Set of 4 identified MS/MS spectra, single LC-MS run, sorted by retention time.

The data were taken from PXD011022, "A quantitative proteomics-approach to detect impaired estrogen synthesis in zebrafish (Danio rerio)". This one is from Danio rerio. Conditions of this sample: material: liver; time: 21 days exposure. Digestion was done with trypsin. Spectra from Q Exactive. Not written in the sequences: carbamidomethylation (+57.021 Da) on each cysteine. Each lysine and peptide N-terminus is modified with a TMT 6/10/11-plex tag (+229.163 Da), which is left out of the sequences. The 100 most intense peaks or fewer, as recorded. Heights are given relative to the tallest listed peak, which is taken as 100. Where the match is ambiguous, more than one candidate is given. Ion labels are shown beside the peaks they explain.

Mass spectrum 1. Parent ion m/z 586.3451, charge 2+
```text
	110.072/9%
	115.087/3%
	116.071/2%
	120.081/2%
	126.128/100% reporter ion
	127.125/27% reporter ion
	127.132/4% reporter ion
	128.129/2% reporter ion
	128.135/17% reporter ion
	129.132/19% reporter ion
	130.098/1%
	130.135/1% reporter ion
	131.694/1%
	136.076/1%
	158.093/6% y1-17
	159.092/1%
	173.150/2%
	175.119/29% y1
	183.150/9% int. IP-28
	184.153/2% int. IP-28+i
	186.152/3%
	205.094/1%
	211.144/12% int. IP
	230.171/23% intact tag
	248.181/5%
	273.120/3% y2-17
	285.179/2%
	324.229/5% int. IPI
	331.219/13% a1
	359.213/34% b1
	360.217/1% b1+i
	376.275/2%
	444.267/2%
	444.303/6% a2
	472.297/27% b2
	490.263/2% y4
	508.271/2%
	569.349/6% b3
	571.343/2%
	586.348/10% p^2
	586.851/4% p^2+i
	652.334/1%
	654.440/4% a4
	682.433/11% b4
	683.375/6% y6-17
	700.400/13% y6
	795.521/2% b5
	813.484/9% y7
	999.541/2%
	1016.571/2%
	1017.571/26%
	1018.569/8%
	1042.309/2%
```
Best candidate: EIPILSDR (firm, 99%)
Calculated monoisotopic mass: 1170.6811 Da | Explained intensity: 83% | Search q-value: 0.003 | Specificity: one end was not made by the enzyme

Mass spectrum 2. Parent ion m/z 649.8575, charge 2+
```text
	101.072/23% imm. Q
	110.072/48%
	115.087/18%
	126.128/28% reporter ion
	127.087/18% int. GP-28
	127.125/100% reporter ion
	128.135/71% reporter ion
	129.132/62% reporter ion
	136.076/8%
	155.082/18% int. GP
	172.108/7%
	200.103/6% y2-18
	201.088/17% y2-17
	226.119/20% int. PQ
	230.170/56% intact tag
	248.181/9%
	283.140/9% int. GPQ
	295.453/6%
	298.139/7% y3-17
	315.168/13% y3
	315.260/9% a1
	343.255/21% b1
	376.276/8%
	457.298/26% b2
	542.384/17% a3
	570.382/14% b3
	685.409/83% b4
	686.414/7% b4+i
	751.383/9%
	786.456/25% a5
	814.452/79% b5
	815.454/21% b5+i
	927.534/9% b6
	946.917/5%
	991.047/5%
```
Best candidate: LNIDEIGPQA (firm, 99%)
Calculated monoisotopic mass: 1297.7081 Da | Explained intensity: 86% | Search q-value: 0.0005 | Specificity: one end was not made by the enzyme

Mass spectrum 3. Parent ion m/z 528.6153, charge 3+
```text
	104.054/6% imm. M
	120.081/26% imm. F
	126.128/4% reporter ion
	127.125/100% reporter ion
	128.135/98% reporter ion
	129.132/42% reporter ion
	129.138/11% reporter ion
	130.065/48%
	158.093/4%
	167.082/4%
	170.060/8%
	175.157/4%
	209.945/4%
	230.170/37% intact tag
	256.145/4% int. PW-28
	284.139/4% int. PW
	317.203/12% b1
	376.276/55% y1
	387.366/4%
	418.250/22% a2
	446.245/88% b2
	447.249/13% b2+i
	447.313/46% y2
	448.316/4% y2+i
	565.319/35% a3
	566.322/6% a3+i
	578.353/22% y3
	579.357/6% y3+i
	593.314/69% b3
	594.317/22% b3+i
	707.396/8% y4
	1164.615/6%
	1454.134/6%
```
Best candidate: SEFPWEMAK isolated at M+1 (firm, 99%)
Calculated monoisotopic mass: 1581.8267 Da | Explained intensity: 90% | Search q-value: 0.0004 | Source protein: S-adenosylmethionine synthase (mat1a, Q7ZW04) | Organism: Danio rerio

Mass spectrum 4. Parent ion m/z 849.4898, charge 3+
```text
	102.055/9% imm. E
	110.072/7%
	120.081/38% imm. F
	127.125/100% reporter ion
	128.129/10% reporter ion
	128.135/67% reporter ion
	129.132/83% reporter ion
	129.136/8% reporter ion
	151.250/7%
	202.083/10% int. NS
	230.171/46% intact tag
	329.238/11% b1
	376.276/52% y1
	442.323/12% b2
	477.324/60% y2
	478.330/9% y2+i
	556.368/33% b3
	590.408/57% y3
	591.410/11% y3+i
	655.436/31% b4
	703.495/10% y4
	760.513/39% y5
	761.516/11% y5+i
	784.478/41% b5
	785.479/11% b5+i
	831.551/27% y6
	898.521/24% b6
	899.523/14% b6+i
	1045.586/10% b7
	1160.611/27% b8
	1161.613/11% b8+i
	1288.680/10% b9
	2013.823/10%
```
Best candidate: VLNVENFDQLNSLAGILTK (firm, 99%)
Calculated monoisotopic mass: 2545.4521 Da | Explained intensity: 97% | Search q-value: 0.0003 | Source protein: Collagen alpha-6(VI) chain isoform X1 (LOC100535278, A0AC58H351) | Organism: Danio rerio | Specificity: one end was not made by the enzyme